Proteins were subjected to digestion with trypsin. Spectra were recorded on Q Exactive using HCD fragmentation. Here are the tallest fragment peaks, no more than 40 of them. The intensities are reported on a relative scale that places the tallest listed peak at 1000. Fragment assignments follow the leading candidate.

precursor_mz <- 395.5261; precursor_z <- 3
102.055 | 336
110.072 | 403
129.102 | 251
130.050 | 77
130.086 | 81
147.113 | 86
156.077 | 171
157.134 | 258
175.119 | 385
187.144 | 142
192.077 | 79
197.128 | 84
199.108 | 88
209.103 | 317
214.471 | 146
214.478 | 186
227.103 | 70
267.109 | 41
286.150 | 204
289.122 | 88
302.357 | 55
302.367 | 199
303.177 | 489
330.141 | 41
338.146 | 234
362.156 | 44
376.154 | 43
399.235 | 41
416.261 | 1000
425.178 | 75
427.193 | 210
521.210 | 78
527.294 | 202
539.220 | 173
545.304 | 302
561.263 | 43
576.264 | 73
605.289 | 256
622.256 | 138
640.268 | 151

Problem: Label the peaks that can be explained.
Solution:
175.119  y1 +R
303.177  y2 +Q
416.261  y3 +I
545.304  y4 +E
209.103  b2 +AH
338.146  b3 +E
425.178  b4 +S
539.220  b5 +N
640.268  b6 +T
286.150  y2-NH3
399.235  y3-NH3
527.294  y4-H2O
521.210  b5-H2O
622.256  b6-H2O
376.154  b7-H2O(2+)
267.109  internal HE
102.055  E immonium
110.072  H immonium

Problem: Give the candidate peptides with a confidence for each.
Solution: {"AHESNTEIQR": 0.99}

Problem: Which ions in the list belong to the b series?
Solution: b2, b3, b4, b5 and b6.

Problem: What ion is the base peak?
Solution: Ion y3 is the peak at m/z 416.261: the last 3 residues (IQR), charge 1+.